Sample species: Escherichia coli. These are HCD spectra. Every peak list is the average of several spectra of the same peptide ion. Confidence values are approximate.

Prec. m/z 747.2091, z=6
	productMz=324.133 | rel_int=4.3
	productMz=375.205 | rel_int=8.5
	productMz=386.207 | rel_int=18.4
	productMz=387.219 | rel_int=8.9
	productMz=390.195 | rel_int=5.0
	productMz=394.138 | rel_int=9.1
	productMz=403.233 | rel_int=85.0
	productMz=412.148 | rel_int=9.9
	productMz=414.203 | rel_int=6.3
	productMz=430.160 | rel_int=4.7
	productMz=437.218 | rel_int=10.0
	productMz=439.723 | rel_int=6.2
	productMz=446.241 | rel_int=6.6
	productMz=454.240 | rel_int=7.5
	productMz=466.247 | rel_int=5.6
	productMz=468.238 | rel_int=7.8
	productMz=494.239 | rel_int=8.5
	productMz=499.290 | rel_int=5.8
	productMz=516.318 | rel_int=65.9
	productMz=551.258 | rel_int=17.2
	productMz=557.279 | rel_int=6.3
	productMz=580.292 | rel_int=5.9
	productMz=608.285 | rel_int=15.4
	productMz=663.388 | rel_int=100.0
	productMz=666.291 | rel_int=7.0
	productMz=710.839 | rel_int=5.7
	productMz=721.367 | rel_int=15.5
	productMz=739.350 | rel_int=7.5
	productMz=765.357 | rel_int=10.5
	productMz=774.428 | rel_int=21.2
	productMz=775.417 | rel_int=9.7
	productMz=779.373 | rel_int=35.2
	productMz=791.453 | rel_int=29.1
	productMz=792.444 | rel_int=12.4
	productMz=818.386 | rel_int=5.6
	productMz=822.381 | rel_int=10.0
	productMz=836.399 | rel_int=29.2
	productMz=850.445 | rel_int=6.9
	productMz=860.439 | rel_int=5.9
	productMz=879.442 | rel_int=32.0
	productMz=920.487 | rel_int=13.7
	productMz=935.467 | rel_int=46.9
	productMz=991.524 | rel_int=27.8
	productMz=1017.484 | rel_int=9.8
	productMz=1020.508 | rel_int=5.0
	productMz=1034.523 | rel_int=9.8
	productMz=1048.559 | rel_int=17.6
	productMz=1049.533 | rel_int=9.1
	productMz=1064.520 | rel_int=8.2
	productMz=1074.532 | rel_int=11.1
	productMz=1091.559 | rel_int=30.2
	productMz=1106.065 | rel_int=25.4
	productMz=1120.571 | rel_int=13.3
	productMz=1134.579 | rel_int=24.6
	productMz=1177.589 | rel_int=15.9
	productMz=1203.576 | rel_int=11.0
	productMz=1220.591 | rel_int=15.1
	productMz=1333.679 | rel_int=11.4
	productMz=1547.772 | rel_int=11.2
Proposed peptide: LGEHNIDVLEGNEQFIN[+0.9840]AAKIITHPNFN[+0.9840]GNTLDN[+0.9840]DIMLIK (long shot); else LGEHNIDVLEGNEQFIN[+0.9840]AAKIITHPN[+0.9840]FN[+0.9840]GNTLDNDIMLIK (long shot); else LGEHNIDVLEGNEQFINAAKIITHPN[+0.9840]FN[+0.9840]GNTLDN[+0.9840]DIMLIK (long shot); else LGEHNIDVLEGNEQFIN[+0.9840]AAKIITHPNFN[+0.9840]GN[+0.9840]TLDNDIMLIK (long shot)
Interpreted peaks, assuming the first: 779.373: b_7; 991.524: b_9; 1134.579: y_20-NH3++; 551.258: b_5; 1177.589: b_11; 1120.571: b_10; 437.218: b_4; 439.723: b_8++; 580.292: b_11-H2O++; 860.439: b_8-H2O; 710.839: b_13++; 390.195: b_7++